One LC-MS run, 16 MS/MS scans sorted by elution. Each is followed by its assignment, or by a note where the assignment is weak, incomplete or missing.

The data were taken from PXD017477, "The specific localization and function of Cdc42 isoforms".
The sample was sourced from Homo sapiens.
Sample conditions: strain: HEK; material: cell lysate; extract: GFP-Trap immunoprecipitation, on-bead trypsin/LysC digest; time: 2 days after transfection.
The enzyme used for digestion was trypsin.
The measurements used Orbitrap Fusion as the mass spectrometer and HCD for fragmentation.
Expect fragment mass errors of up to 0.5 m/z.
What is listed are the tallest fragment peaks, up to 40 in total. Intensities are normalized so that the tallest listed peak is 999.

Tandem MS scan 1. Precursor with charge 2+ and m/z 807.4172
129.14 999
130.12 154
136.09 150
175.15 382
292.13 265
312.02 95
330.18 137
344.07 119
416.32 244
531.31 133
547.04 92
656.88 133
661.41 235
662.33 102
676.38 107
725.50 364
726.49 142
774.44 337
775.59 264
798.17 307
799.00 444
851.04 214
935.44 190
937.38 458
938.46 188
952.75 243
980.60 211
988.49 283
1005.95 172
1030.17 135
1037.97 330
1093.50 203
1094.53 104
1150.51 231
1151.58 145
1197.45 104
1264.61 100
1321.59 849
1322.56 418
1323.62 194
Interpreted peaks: {"y1": 175.15, "y3": 416.32, "y4": 531.31, "y6": 774.44, "y7": 937.38, "y9": 1093.50, "y10": 1150.51, "y11": 1264.61, "y12": 1321.59, "y12++": 661.41, "y13++": 725.50, "b2": 292.13, "b7": 676.38, "b11": 1197.45, "prec-H2O++": 798.17, "y7 M+1": 938.46, "y9 M+1": 1094.53, "y10 M+1": 1151.58, "y12 M+1": 1322.56}
Assignment: YKGNGGVYGWDLKR at M+1 - 99%
PTMs: none; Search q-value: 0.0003; Species: Homo sapiens; Stretches of unproven order: G6-V7, G9-W10, L12-K13

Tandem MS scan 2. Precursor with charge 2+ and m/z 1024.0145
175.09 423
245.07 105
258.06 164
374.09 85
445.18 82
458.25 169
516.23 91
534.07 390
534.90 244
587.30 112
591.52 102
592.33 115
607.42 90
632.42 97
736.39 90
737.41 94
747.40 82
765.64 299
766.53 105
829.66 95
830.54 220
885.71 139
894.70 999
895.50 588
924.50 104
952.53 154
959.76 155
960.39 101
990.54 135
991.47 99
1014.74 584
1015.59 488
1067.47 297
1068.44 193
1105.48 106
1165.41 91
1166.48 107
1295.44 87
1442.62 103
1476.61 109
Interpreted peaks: {"y5": 632.42, "y6": 747.40, "y8": 990.54, "y9": 1105.48, "y12": 1476.61, "b4": 458.25, "b8-H2O": 924.50, "prec-H2O++": 1014.74, "y8 M+1": 991.47}
Assignment: SIQEIQ[+0.9840]ELDKDDESLRK - 85%
PTMs: deamidation on Q6; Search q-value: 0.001; Species: Homo sapiens; Stretches of unproven order: S1-E4, Q6-L8, K10-D11, E13-K17

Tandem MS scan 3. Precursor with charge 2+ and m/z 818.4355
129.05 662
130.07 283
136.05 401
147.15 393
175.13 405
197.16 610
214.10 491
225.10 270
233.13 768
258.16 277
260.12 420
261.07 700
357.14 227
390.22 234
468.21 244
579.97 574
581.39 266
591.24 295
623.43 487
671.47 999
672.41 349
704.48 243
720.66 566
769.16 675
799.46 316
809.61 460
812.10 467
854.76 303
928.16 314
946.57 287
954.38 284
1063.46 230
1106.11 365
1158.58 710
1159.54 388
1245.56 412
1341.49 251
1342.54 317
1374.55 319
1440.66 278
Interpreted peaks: {"y1": 175.13, "y6": 671.47, "y7": 799.46, "y8": 946.57, "y10": 1158.58, "y10++": 579.97, "y11": 1245.56, "y11++": 623.43, "y12": 1374.55, "b2": 261.07, "b3": 390.22, "y3-NH3": 357.14, "a2": 233.13, "y6 M+1": 672.41, "y10 M+1": 1159.54}
Assignment: FLESPDFQPSIAKR at M+1 - 99%
PTMs: none; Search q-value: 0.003; Species: Homo sapiens; Stretches of unproven order: F1-L2, P5-D6, P9-K13

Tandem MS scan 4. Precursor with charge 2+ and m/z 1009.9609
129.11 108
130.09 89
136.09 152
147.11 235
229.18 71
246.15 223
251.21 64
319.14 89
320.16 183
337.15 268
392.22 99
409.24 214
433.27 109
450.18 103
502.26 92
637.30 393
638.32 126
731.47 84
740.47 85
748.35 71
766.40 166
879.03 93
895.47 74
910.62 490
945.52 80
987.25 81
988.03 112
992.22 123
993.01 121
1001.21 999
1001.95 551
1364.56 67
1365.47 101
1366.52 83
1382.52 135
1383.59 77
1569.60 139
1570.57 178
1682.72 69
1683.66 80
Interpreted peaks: {"y1": 147.11, "y2": 246.15, "y3": 409.24, "y14": 1569.60, "y15": 1682.72, "y16++": 910.62, "b3": 337.15, "b4": 450.18, "y1-H2O": 129.11, "y2-NH3": 229.18, "y3-NH3": 392.22, "b3-H2O": 319.14, "b3-NH3": 320.16, "b4-NH3": 433.27, "b7-NH3": 748.35, "a9": 895.47, "prec-H2O++": 1001.21, "Imm-Y": 136.09, "y15 M+1": 1683.66}
Assignment: QAHLCVLASNCD[-18.0106]EPM[+15.9949]YVK - 15% / QAHLCVLASNCDE[-18.0106]PM[+15.9949]YVK - 10% / QAHLCVLAS[-18.0106]NCDEPM[+15.9949]YVK - 10%
These differ only in where the modification sits.

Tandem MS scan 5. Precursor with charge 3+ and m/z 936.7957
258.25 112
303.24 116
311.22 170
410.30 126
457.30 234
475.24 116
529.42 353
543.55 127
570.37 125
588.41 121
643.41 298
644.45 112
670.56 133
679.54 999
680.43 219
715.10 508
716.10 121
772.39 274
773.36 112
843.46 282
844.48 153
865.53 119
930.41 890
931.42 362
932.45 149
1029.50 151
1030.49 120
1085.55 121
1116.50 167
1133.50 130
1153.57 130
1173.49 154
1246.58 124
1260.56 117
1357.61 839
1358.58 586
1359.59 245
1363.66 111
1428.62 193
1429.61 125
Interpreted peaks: {"y2": 303.24, "y4": 529.42, "y5": 643.41, "y6": 772.39, "y7": 843.46, "y8": 930.41, "y9": 1029.50, "y10": 1116.50, "y11": 1173.49, "y12": 1260.56, "y13": 1357.61, "y13++": 679.54, "y14": 1428.62, "y14++": 715.10, "y5 M+1": 644.45, "y6 M+1": 773.36, "y7 M+1": 844.48, "y8 M+1": 931.42, "y9 M+1": 1030.49, "y13 M+1": 1358.58, "y14 M+1": 1429.61}
Assignment: EM[+15.9949]TLLSSQSSSLVAPSGSVSAENPEQR at M+1 - 85%
PTMs: oxidation on M2; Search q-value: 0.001; Species: Homo sapiens; Stretches of unproven order: E1-V13, P24-E25, Q26-R27

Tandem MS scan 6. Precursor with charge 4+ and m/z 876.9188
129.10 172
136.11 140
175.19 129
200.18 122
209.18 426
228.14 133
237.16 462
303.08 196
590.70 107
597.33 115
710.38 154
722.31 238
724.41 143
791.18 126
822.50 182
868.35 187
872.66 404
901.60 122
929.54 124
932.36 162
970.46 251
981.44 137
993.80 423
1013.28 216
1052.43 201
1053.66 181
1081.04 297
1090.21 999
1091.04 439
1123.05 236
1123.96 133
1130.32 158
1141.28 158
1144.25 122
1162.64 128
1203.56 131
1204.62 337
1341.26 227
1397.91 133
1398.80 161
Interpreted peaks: {"y1": 175.19, "y6": 724.41, "y8": 981.44, "y9": 1052.43, "y18+++": 722.31, "y20+++": 822.50, "y22++": 1341.26, "y23++": 1397.91, "y23+++": 932.36, "y27+++": 1090.21, "y28+++": 1123.05, "b2": 237.16, "b5": 597.33, "b6": 710.38, "a2": 209.18, "b19++ or y10-H2O": 1162.64, "Imm-Y": 136.11}
Assignment: HVCQEIISEWDEQERIAQEKAEQESGLYR at M+1 - 90%
Species: Homo sapiens

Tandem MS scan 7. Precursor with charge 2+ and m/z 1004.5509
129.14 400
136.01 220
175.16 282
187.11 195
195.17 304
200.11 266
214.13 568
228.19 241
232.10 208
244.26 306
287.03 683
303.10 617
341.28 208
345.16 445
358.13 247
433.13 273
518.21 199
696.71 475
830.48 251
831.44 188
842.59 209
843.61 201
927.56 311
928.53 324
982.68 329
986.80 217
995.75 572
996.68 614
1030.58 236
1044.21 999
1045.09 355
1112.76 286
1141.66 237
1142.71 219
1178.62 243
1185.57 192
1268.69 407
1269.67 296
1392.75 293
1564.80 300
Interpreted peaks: {"y4": 518.21, "y7": 830.48, "y8": 927.56, "y10": 1141.66, "y12++": 696.71, "b2": 214.13, "b3": 345.16, "y1-H2O": 129.14, "Imm-Y": 136.01}
Assignment: VNMVTASYITPALKELEK at M+1 - 80% / NILAFRDQNILLGTTYR - 10%
The evidence is split between these peptides.

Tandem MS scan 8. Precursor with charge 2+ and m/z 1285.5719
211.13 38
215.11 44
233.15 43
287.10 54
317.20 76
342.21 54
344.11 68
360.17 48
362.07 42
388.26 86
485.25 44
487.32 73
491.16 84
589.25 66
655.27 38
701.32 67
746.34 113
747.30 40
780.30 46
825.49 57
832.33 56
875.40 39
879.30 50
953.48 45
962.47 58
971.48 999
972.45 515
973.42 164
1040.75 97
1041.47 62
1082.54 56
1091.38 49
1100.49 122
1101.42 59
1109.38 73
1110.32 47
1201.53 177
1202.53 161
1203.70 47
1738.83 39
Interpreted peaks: nothing assigned
Assignment: none found

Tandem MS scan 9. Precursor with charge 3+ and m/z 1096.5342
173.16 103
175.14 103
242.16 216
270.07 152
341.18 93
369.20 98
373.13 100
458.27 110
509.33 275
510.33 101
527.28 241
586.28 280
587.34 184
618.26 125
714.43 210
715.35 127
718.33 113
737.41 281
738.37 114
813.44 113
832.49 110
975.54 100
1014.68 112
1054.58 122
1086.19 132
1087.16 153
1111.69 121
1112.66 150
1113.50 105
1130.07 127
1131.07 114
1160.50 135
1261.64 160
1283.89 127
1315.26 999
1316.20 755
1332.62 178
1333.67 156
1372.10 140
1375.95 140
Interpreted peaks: {"y1": 175.14, "y5": 527.28, "y7": 737.41, "y10": 1054.58, "y22++": 1130.07, "y26++": 1315.26, "y4-NH3": 373.13, "y5-H2O": 509.33, "y8-H2O": 832.49, "b3-H2O": 270.07, "a2": 173.16, "b4-H2O or y7++": 369.20, "y5-H2O M+1": 510.33, "y7 M+1": 738.37}
Assignment: SISVSALPASDSPTPSFSEGLSDTCIPLHASGR at M+1 - 90%
Species: Homo sapiens

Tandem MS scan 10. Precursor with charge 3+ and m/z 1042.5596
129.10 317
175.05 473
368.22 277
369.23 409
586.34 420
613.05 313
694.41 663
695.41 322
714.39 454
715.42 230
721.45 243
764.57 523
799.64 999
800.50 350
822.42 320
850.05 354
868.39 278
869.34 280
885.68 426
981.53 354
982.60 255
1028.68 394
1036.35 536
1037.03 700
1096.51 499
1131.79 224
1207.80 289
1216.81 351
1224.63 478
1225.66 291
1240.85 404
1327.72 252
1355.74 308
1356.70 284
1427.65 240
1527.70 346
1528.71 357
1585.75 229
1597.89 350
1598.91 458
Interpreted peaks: {"y1": 175.05, "y6": 721.45, "y7": 868.39, "y8": 981.53, "y9": 1096.51, "y10": 1224.63, "y10++": 613.05, "y13": 1597.89, "y13++": 799.64, "y14++": 850.05, "y15++": 885.68, "b3": 369.23, "b6": 694.41, "b7": 822.42, "b14": 1527.70, "b14++": 764.57, "a12": 1327.72, "prec-H2O+++": 1036.35, "b6 M+1": 695.41, "y8 M+1": 982.60, "y10 M+1": 1225.66, "b14 M+1": 1528.71}
Assignment: VIRPLDQPSSFDATPYIKDLFTCTIKR at M+1 - 90%
Species: Homo sapiens

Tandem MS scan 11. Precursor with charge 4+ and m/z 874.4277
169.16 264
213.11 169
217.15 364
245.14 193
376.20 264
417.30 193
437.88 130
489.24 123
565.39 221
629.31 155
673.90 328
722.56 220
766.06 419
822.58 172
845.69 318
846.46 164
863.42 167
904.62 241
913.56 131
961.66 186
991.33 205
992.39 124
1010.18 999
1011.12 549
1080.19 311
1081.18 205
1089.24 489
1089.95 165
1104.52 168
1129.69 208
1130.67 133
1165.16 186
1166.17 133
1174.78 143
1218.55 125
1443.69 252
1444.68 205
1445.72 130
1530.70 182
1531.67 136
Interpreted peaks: {"y4": 417.30, "y8": 863.42, "y9": 991.33, "y10": 1104.52, "y13": 1443.69, "y13++": 722.56, "y14": 1530.70, "y14++": 766.06, "y15++": 822.58, "y17++": 961.66, "y18++": 1010.18, "y20++": 1089.24, "b2": 245.14, "b4": 489.24, "b8++": 437.88, "b12": 1218.55, "y20-H2O++": 1080.19, "y22-H2O++": 1165.16, "b6-H2O": 629.31, "a2": 217.15, "y18+++ or y12++": 673.90, "y21-H2O++ or b11-H2O": 1129.69, "y9 M+1": 992.39, "y13 M+1": 1444.68, "y14 M+1": 1531.67}
Assignment: LMEDGTVQSSVAVGTPDYISPEILQAMEDGKGR at M+1 - 90%
PTMs: none; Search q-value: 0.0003; Species: Homo sapiens; Stretches of unproven order: L1-M2, E3-D4, G5-Q8, S9-A12, G14-T15, D17-Y18, P21-I23, A26-D29, G30-R33

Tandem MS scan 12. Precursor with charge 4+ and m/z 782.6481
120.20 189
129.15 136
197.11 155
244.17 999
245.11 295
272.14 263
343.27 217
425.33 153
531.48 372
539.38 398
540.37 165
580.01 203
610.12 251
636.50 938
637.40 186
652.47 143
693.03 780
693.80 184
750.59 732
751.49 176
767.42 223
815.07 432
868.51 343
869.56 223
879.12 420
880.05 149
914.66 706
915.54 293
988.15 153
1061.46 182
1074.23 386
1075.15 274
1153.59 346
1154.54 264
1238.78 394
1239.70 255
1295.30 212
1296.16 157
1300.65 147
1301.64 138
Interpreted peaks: {"y2": 244.17, "y3": 343.27, "y5": 539.38, "y6": 652.47, "y7": 767.42, "y8": 868.51, "y11": 1153.59, "b2": 272.14, "b11": 1061.46, "b11++": 531.48, "b12++": 580.01, "b13++": 636.50, "b14++": 693.03, "b17++": 879.12, "b18++": 914.66, "b18+++": 610.12, "b19++": 988.15, "b21++": 1074.23, "b24++": 1238.78, "b25++": 1295.30, "a1 or y1-H2O": 129.15, "y4-NH3 or b9++": 425.33, "b15++ or y14++": 750.59, "y15++ or b16++": 815.07, "y12 or y24++": 1300.65, "Imm-F": 120.20, "y5 M+1": 540.37, "y8 M+1": 869.56, "y11 M+1": 1154.54}
Assignment: RN[+0.9840]GAAGPHSPDPLLDEQAFGDLTDLPVVPK - 90%
PTMs: deamidation on N2; Species: Homo sapiens; Stretches of unproven order: R1-N2, G3-D11, D15-Q17, G20-D21, P26-V27, P29-K30

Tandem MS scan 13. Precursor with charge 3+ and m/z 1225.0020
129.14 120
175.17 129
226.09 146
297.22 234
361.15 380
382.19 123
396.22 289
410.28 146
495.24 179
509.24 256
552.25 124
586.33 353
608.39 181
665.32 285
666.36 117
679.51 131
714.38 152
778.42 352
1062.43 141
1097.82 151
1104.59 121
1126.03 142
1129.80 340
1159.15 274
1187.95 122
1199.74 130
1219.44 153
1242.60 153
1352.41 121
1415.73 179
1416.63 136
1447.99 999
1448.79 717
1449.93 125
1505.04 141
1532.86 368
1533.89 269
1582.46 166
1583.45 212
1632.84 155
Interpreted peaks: {"y1": 175.17, "y2": 361.15, "y10": 1219.44, "y12": 1415.73, "y26++": 1447.99, "y28++": 1532.86, "y29++": 1582.46, "b5": 410.28, "b6": 509.24, "b7": 608.39, "b8": 665.32, "b9": 778.42, "a5": 382.19, "y19++ or b33+++": 1104.59, "b8 M+1": 666.36, "y12 M+1": 1416.63}
Assignment: LPAGAVVGIPASFLGDLVINTNHPVVIHGHTVDWR at M+1 - 90%
PTMs: none; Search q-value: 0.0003; Species: Homo sapiens; Stretches of unproven order: L1-A5, P10-H23, P24-V25, V26-D33

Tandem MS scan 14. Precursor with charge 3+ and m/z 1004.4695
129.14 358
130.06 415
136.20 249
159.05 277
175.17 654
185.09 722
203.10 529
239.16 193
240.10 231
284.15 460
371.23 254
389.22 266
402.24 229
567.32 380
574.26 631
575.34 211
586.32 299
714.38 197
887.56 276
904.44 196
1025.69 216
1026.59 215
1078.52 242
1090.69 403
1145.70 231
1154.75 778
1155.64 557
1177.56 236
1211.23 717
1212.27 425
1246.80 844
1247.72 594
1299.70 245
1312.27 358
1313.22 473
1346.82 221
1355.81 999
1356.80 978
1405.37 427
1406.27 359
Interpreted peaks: {"y1": 175.17, "y3": 402.24, "y5": 574.26, "y24++": 1355.81, "y24+++": 904.44, "y25++": 1405.37, "b2": 203.10, "b4": 371.23, "y24-H2O++": 1346.82, "b2-H2O": 185.09, "b3-H2O": 284.15, "Imm-Y": 136.20, "y5 M+1": 575.34}
Assignment: TTVS[-18.0106]M[+15.9949]ALEEYLVCHGIPCYTLDGDNIR - 30%

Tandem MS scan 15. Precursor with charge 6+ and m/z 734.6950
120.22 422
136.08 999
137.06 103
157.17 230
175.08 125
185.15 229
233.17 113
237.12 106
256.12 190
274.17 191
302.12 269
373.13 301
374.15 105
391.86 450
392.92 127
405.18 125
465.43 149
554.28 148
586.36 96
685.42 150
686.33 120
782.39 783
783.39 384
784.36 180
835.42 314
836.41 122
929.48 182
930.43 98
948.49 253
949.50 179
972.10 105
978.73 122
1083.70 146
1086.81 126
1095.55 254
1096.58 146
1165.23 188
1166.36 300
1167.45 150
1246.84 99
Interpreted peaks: {"y1": 175.08, "y4": 554.28, "y5": 685.42, "y6": 782.39, "y6++": 391.86, "y7": 929.48, "y7++": 465.43, "y27+++": 1086.81, "b2": 185.15, "Imm-F": 120.22, "Imm-Y": 136.08, "y6 M+1": 783.39, "y7 M+1": 930.43}
Assignment: LATTALYFTYSALEEEMERNKDHPAFAPLYFPMELHR at M+1 - 60%

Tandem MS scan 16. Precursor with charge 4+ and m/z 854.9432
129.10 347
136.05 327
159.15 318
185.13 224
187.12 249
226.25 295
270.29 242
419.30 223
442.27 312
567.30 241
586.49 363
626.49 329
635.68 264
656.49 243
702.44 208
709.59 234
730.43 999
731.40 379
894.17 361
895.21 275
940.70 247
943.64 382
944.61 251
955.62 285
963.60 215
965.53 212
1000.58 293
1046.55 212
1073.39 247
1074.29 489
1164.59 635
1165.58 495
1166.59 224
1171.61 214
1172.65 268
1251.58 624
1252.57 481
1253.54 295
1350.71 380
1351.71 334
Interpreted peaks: {"y10": 1165.58, "y11": 1252.57, "y12": 1351.71, "y16++": 894.17, "y18++": 1000.58, "y19++": 1074.29, "b2": 270.29, "b5": 567.30, "b6": 730.43, "b8": 955.62, "b10": 1171.61, "b10++": 586.49, "b11++": 635.68, "b12++": 709.59, "b16++": 940.70, "y1-H2O": 129.10, "a6": 702.44, "Imm-Y": 136.05, "b6 M+1": 731.40, "y10 M+1": 1166.59, "y11 M+1": 1253.54}
Assignment: LRPLSYPQTDVFLVCFSVVSPSSFEN[+0.9840]VKEK - 30% / LRPLSYPQTDVFLVCFSVVSPSSFENVKEK at M+1 - 20%
A deamidated peptide is hard to tell from a heavier isotope of the unmodified one.